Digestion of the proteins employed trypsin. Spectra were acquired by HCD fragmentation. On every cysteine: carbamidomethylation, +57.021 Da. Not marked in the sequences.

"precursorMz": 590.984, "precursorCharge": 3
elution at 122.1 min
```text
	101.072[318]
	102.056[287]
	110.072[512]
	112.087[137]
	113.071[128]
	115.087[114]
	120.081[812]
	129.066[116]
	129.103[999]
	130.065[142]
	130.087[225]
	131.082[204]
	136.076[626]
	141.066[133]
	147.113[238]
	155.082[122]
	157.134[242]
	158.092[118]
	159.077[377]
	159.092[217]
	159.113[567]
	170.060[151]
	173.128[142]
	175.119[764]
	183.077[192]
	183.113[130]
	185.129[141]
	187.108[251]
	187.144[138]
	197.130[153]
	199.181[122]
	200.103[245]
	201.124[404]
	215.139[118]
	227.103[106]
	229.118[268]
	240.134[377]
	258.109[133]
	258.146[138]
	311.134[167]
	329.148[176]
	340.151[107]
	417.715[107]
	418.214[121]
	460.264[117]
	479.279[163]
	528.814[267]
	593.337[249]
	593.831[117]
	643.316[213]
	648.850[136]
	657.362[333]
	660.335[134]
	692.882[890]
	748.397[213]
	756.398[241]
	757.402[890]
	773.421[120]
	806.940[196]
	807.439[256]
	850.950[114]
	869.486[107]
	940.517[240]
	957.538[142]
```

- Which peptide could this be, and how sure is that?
  - ASVEAQEVALLAERER (0.99)

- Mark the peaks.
  y13²⁺: 757.402
y12²⁺: 692.882
y1: 175.119
internal SV-CO: 159.113
internal VE-CO: 201.124
b2: 159.077
b3-H2O: 240.134
y11²⁺: 657.362
imm(Q): 101.072
imm(E): 102.056
internal VE: 229.118
y9²⁺: 528.814
y14²⁺ M+1: 807.439
internal SV: 187.108
y10²⁺: 593.337
internal AQ: 200.103
internal AL-CO: 157.134
y6-NH3: 756.398
y8-NH3: 940.517
y13-H2O²⁺: 748.397
y5-NH3: 643.316
a2: 131.082
y14²⁺: 806.940
internal EAQ: 329.148
internal EAQ-H2O: 311.134
y8²⁺: 479.279
y8: 957.538
internal AL: 185.129
b3: 258.146
imm(R-NH3): 112.087
y11-NH3²⁺: 648.850
y5: 660.335
internal QE: 258.109
b2-H2O: 141.066
y6: 773.421
y1-NH3: 158.092
y3: 460.264
y7-NH3: 869.486